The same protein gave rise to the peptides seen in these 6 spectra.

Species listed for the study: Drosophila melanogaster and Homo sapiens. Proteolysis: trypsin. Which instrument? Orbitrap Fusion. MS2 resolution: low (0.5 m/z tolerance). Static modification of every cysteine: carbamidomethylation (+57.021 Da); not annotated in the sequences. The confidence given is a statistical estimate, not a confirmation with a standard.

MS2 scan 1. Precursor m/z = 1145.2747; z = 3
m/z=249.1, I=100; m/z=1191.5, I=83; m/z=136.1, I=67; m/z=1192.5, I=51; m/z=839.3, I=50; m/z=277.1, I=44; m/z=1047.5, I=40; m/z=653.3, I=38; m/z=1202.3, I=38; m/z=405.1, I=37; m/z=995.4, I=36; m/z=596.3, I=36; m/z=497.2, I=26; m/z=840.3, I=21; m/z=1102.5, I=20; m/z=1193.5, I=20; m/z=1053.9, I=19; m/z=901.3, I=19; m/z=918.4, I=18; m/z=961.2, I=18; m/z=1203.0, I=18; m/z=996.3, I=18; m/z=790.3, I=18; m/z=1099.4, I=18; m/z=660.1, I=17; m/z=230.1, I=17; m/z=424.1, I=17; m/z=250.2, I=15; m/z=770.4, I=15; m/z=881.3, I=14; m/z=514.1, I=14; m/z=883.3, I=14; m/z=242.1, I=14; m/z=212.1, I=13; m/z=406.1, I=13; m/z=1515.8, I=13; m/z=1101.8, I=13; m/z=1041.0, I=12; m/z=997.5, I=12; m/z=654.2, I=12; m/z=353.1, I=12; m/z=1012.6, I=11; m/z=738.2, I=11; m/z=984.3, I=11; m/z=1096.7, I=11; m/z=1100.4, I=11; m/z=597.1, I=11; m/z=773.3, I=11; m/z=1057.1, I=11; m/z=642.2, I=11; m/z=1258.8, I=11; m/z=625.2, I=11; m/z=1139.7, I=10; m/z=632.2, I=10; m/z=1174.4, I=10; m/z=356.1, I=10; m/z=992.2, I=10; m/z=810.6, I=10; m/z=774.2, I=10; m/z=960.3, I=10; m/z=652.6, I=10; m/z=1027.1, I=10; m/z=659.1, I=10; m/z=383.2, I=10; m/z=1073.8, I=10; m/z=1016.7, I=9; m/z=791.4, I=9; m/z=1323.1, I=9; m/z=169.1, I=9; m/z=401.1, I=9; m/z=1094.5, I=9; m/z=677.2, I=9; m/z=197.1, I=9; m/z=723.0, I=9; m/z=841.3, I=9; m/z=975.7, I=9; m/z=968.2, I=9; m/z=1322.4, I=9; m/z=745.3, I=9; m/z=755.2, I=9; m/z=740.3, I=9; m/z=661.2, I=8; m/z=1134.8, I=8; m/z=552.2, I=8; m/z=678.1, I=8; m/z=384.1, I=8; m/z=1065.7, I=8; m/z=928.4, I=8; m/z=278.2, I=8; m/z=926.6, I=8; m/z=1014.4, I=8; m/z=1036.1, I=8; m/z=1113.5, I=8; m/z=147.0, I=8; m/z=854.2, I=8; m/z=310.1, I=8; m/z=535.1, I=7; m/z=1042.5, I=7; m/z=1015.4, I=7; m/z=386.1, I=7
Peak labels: Y immonium (136.1); y1 (147.0); a2 (249.1); b2 (277.1); y2 (310.1); b3 (405.1); b3 isotope (406.1); y3 (424.1); y4 (552.2); y10 2+ (596.3); y5 (653.3); y5 isotope (654.2); b7-NH3 (773.3); b7 (790.3); b7 isotope (791.4); y6 (839.3); y6 isotope (840.3); b8 (918.4); b18-H2O 2+ (992.2); y8 (995.4); y8 isotope (996.3); b9-NH3 (1014.4); y17 2+ (1016.7); b19 2+ (1065.7); y18 2+ (1073.8); y9 (1094.5); y19 2+ (1102.5); y10 (1191.5); y10 isotope (1192.5); y21 2+ (1202.3); y22 2+ (1258.8); y23 2+ (1323.1)
Interpretation: YIQTGNIQILSGNRLEISELPVGVWTQNYK
Conf.: 0.99
Other possibilities: none in contention

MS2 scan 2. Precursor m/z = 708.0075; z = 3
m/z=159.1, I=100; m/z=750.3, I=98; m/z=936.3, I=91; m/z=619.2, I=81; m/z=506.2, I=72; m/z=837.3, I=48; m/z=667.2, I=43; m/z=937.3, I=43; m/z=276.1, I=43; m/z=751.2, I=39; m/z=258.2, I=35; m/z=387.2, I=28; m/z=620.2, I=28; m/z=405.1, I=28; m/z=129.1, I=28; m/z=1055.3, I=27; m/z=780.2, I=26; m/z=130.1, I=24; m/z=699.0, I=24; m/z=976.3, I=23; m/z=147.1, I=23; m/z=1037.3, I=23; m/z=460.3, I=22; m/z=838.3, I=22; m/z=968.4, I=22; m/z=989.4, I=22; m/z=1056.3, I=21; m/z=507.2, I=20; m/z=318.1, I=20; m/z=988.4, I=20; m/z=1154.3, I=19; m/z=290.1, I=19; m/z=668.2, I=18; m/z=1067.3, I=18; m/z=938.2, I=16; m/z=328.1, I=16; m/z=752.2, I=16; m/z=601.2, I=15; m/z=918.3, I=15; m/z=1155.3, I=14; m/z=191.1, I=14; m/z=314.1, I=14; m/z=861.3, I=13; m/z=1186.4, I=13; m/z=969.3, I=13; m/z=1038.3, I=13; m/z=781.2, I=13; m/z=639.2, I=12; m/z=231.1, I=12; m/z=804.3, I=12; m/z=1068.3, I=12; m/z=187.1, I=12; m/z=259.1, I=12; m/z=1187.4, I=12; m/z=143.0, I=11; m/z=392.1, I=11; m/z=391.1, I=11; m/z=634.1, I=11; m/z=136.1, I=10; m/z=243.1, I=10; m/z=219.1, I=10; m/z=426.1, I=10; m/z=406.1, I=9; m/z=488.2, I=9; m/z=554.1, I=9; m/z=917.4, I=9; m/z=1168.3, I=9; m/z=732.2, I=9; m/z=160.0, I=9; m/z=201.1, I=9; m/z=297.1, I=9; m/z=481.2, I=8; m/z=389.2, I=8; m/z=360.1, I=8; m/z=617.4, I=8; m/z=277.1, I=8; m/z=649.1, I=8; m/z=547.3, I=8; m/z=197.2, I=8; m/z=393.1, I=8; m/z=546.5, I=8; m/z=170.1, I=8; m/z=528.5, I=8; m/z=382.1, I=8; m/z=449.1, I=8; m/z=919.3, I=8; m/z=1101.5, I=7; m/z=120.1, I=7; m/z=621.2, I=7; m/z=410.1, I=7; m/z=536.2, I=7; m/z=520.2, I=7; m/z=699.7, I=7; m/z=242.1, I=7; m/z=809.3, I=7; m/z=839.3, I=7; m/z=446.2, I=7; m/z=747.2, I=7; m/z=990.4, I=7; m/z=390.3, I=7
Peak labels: F immonium (120.1); Y immonium (136.1); y1 (147.1); W immonium (159.1); b2-H2O or y2-H2O (258.2); y2 or b2 (276.1); b3 (391.1); y3 (405.1); y3 isotope (406.1); y4 (506.2); y4 isotope (507.2); b9 2+ (528.5); b4-H2O (536.2); b4 (554.1); y5-H2O (601.2); y5 (619.2); y5 isotope (620.2); b5-H2O (649.1); b5 (667.2); b5 isotope (668.2); y6 (750.3); y6 isotope (751.2); b6 (780.2); b6 isotope (781.2); b7 (837.3); b7 isotope (838.3); y7-H2O (918.3); y7 (936.3); y7 isotope (937.3); b8 (968.4); b8 isotope (969.3); b16 2+ or y16-H2O 2+ (988.4); b9 (1055.3); b9 isotope (1056.3); y8 (1067.3); y8 isotope (1068.3); y9 (1154.3); y9 isotope (1155.3); b10 (1186.4); b10 isotope (1187.4)
Interpretation: KFDYLLGMSMWMLTEEK
Conf.: 0.99
Other possibilities: none in contention

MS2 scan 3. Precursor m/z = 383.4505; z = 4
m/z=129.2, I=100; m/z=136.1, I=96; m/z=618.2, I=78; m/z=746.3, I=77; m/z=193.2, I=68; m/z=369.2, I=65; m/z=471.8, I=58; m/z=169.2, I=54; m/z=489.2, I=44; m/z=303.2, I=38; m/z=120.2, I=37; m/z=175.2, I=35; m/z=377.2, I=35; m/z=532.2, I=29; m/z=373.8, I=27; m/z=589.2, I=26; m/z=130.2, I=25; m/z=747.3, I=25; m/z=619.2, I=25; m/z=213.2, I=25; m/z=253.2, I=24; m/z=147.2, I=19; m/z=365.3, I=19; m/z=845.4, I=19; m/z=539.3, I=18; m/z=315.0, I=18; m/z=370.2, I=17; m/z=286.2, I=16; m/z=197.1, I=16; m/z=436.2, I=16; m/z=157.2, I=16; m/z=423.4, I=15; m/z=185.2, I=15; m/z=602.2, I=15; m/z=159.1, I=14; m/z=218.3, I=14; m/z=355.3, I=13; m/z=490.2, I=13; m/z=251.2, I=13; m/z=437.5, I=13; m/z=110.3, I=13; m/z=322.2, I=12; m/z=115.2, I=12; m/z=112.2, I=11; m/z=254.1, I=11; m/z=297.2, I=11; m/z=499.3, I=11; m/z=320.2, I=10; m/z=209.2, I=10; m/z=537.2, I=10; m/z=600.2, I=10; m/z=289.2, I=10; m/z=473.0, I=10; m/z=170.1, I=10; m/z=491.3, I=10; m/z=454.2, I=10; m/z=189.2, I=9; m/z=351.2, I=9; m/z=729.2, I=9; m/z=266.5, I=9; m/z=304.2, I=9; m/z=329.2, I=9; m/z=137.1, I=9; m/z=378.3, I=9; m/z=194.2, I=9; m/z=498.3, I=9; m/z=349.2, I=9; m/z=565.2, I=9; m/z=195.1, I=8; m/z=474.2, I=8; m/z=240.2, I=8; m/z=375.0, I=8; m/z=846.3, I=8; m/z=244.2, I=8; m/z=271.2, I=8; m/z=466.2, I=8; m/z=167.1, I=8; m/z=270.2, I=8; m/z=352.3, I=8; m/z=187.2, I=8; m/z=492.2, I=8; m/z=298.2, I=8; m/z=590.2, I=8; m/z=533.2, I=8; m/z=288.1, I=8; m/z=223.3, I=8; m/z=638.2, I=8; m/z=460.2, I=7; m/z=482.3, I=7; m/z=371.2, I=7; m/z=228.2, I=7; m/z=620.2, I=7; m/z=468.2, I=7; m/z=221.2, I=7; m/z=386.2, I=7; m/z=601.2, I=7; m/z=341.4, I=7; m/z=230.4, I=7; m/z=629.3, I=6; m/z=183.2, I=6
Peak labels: Y immonium (136.1); W immonium (159.1); y1 (175.2); b3 2+ (189.2); a2 (193.2); b2 (221.2); y2 (303.2); a3 (349.2); b3 (377.2); b3 isotope (378.3); y6 2+ (423.4); y7 2+ (471.8); y3 (489.2); y3 isotope (490.2); b5 (589.2); b5 isotope (590.2); y4-H2O (600.2); y4 (618.2); y4 isotope (619.2); y5 (746.3); y5 isotope (747.3); y6 (845.4); y6 isotope (846.3)
Interpretation: GYRPDPVKEWQR
Conf.: 0.99
Other possibilities: none in contention

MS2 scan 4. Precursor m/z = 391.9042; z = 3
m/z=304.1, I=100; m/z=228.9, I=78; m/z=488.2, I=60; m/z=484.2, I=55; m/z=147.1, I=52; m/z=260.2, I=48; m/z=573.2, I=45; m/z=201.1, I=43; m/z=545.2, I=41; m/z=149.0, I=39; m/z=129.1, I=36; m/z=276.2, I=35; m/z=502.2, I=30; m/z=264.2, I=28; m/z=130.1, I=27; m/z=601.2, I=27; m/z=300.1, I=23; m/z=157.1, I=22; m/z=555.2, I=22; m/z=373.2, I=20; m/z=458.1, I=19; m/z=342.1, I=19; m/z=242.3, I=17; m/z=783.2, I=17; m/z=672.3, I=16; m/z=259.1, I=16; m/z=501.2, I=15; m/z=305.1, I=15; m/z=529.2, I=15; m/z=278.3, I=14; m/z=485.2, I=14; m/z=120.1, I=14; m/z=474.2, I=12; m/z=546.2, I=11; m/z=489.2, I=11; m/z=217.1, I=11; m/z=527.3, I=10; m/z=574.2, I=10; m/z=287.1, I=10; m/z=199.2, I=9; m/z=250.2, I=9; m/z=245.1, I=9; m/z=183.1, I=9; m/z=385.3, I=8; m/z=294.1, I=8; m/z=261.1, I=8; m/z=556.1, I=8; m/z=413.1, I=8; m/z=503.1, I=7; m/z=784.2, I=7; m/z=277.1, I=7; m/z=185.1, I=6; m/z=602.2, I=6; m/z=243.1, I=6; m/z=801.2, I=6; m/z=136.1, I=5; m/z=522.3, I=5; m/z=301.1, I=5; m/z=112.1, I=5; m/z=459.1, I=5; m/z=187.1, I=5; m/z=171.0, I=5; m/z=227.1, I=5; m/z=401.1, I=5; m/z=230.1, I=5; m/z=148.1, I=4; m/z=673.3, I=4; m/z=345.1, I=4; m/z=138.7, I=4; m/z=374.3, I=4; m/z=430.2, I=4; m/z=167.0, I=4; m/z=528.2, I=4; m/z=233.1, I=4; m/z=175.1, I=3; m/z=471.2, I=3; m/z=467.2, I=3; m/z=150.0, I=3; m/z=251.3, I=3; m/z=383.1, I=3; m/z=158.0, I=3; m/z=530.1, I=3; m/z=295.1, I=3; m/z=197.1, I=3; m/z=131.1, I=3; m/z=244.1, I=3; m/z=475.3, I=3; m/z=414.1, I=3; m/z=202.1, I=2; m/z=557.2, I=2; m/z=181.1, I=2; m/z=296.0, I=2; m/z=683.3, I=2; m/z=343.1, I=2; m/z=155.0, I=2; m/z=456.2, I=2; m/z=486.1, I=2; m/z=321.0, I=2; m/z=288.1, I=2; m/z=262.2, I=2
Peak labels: F immonium (120.1); a1 or y1-H2O (129.1); y1 (147.1); b3 2+ (201.1); y2 (260.2); a2 (276.2); b5-H2O 2+ (278.3); b5 2+ or b2-NH3 (287.1); b2 (304.1); y3 (373.2); y3 isotope (374.3); b3-H2O (383.1); b8 2+ (458.1); y4-NH3 (471.2); a4 (474.2); b4-H2O (484.2); y4 (488.2); y4 isotope (489.2); b4 (502.2); b4 isotope (503.1); b5-H2O (555.2); b5-H2O isotope (556.1); b5 (573.2); b5 isotope (574.2); y5 (601.2); y5 isotope (602.2); y6 (672.3); y6 isotope (673.3); b7 (801.2)
Interpretation: RFPTAIDILK
Conf.: 0.99
Other possibilities: none in contention

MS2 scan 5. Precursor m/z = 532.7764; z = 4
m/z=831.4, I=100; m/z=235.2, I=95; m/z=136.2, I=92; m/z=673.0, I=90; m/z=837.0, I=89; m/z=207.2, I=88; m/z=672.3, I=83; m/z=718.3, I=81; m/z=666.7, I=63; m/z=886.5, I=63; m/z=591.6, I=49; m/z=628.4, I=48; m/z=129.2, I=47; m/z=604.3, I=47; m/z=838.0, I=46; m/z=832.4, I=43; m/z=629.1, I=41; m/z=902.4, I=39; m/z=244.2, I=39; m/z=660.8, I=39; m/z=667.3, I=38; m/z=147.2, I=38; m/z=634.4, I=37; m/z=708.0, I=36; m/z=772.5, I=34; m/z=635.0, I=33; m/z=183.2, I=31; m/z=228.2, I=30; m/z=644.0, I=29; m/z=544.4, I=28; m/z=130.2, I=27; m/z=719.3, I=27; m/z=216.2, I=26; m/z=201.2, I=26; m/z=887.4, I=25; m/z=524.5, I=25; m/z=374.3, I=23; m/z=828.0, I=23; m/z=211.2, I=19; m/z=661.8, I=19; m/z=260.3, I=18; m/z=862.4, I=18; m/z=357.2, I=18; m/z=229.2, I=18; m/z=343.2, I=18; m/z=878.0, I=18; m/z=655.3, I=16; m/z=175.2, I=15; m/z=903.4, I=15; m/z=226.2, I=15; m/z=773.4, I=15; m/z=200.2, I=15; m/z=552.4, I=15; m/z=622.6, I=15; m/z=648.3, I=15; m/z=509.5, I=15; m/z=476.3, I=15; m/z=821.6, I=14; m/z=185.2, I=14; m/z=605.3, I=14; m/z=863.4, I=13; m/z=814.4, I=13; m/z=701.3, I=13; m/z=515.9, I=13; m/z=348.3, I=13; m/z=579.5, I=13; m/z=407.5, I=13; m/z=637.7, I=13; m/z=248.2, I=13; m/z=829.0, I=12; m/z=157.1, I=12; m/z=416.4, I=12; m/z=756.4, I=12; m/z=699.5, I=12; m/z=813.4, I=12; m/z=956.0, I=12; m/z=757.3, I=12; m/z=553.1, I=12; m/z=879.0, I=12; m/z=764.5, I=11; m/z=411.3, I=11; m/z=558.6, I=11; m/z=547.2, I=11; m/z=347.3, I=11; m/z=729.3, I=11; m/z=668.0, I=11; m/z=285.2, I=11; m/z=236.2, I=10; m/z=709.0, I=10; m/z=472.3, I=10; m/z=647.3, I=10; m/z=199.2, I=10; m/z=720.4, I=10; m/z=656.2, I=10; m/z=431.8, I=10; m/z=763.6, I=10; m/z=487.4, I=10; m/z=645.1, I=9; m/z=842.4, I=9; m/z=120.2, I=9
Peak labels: y1 (147.2); a2 (200.2); b2 (228.2); y2 (260.3); b3 (357.2); y3 (374.3); y4 (487.4); y5 (544.4); y10 2+ (579.5); y15 3+ (591.6); y11 2+ (644.0); y6 (672.3); y12 2+ (708.0); y13 2+ (772.5); b14 2+ (821.6); y14 2+ (837.0); b7 (842.4); y15 2+ (886.5)
Interpretation: LNEVEEKERAEEQGINLK
Conf.: 0.99
Other possibilities: none in contention

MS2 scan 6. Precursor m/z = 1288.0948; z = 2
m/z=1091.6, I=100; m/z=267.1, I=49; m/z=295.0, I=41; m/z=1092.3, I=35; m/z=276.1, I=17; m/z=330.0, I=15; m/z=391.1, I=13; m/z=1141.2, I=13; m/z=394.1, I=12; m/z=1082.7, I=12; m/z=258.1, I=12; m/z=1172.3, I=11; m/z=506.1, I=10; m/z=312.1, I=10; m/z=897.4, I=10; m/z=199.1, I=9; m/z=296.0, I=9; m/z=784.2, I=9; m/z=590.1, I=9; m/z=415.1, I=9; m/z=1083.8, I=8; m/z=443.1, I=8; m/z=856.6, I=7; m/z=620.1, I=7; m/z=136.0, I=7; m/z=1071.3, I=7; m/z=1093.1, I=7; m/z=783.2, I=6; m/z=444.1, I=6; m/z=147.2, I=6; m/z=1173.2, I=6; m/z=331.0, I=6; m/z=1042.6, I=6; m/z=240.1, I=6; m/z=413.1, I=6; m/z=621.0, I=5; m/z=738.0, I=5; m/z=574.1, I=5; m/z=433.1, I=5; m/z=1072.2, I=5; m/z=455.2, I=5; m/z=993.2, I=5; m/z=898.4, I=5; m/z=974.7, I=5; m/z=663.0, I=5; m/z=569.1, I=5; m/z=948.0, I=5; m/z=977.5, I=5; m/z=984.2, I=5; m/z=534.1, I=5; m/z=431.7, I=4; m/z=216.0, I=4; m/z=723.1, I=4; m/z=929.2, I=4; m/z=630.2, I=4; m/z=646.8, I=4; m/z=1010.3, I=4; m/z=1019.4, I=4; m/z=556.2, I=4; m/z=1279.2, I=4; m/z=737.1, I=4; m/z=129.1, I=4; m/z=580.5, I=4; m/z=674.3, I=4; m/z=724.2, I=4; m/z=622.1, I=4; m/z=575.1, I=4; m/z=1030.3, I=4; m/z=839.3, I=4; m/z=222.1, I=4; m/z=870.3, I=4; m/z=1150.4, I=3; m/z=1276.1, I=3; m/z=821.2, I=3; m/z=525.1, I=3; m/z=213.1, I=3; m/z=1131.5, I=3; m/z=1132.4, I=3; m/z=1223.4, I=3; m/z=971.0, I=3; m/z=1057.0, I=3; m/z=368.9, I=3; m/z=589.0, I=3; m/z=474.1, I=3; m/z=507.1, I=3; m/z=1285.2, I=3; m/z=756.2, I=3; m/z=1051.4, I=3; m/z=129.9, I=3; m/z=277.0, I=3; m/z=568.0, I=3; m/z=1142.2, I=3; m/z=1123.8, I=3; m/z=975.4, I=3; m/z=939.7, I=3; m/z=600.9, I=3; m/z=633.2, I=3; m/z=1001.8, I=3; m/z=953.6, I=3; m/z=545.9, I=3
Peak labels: y1-H2O (129.1); Y immonium (136.0); y1 (147.2); y2-H2O (258.1); a2 (267.1); y2 (276.1); b2 (295.0); y3 (391.1); b3 (394.1); y4 (506.1); y4 isotope (507.1); b5-H2O (574.1); y5 (620.1); y6 (783.2); y7 (897.4); y7 isotope (898.4); y9 (1071.3); y9 isotope (1072.2); y19 2+ (1091.6); y20 2+ (1141.2); y10 (1172.3); y10 isotope (1173.2)
Interpretation: MYVPTMIFGHLLTSSNYNDDEK
Conf.: 0.99
Other possibilities: none in contention

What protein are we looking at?
DNA topoisomerase 2 (Top2, P15348, Drosophila melanogaster).

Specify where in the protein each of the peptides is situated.
MYVPTMIFGHLLTSSNYNDDEK (116-137), YIQTGNIQILSGNRLEISELPVGVWTQNYK (887-916), RFPTAIDILK (993-1002), GYRPDPVKEWQR (1063-1074), KFDYLLGMSMWMLTEEK (1122-1138), LNEVEEKERAEEQGINLK (1176-1193).

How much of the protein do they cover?
8%, that is 109 of 1447 residues.